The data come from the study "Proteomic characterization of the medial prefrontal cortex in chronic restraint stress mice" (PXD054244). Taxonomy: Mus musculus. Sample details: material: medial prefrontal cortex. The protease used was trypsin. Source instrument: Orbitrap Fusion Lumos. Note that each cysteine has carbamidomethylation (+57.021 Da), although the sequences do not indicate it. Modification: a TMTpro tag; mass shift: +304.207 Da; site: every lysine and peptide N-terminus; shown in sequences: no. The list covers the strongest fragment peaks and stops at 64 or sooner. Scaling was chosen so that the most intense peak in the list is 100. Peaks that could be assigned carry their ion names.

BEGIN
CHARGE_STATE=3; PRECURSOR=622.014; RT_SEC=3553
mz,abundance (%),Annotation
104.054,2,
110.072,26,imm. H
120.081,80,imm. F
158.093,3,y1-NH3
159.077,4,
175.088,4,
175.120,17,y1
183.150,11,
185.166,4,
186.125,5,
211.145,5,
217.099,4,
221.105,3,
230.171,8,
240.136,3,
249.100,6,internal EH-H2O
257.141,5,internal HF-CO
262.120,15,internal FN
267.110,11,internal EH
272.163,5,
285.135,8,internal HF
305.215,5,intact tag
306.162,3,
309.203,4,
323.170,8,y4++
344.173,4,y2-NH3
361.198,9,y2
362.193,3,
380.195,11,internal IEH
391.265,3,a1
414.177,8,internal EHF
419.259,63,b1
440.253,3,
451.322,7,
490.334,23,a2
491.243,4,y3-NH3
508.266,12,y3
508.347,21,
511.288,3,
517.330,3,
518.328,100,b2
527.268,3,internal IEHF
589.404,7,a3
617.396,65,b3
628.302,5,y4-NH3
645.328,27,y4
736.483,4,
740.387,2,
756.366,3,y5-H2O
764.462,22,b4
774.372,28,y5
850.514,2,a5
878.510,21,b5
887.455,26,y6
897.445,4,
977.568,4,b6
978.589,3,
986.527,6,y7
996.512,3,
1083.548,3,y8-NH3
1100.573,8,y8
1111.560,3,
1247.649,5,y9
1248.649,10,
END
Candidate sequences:
  NVVFNVIEHFWR (confidence 0.99)
Calculated mass: 1863.0116 Da; Share of listed intensity explained: 83%; Bond coverage: 11 of 11; Species: Mus musculus; Residues whose order the peaks leave open: none